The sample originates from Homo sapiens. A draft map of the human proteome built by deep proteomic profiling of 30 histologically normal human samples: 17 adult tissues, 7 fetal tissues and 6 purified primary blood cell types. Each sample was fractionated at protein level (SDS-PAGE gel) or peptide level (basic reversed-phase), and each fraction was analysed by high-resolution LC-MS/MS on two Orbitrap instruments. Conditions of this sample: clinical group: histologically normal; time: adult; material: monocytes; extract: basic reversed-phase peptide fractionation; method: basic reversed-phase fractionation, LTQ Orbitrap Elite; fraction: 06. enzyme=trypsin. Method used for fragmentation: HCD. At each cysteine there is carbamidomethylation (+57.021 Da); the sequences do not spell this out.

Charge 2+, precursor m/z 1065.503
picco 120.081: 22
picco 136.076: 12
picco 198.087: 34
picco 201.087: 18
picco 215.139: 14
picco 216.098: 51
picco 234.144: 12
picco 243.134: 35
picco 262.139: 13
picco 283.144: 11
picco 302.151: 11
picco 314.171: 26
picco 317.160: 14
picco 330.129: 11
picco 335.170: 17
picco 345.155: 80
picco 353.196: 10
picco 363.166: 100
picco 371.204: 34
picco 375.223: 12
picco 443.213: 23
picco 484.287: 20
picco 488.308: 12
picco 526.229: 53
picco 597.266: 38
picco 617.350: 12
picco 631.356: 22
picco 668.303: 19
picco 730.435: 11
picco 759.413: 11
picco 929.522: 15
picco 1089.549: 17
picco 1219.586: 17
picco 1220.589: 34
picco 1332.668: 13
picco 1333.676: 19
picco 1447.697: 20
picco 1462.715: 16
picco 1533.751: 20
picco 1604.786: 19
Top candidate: [Carbamyl]-ATFYAAEIMCGLQFLHSK, probability 90%
Bonds covered: 14 of 17
Precursor neutral mass: 2128.991 Da
Fragment matches:
picco 120.081: 22 [imm F]
picco 136.076: 12 [imm Y]
picco 198.087: 34 [b2-H2O]
picco 201.087: 18 [int AE]
picco 215.139: 14 [int EI-CO]
picco 216.098: 51 [b2]
picco 234.144: 12 [y2]
picco 243.134: 35 [int EI]
picco 262.139: 13 [unknown]
picco 283.144: 11 [unknown]
picco 302.151: 11 [unknown]
picco 314.171: 26 [int AEI]
picco 317.160: 14 [unknown]
picco 330.129: 11 [unknown]
picco 335.170: 17 [a3]
picco 345.155: 80 [b3-H2O]
picco 353.196: 10 [y3-H2O]
picco 363.166: 100 [b3]
picco 371.204: 34 [y3]
picco 375.223: 12 [unknown]
picco 443.213: 23 [unknown]
picco 484.287: 20 [y4]
picco 488.308: 12 [unknown]
picco 526.229: 53 [b4]
picco 597.266: 38 [b5]
picco 617.350: 12 [unknown]
picco 631.356: 22 [y5]
picco 668.303: 19 [b6]
picco 730.435: 11 [unknown]
picco 759.413: 11 [y6]
picco 929.522: 15 [y8]
picco 1089.549: 17 [y9]
picco 1219.586: 17 [unknown]
picco 1220.589: 34 [y10]
picco 1332.668: 13 [unknown]
picco 1333.676: 19 [y11]
picco 1447.697: 20 [unknown]
picco 1462.715: 16 [y12]
picco 1533.751: 20 [y13]
picco 1604.786: 19 [y14]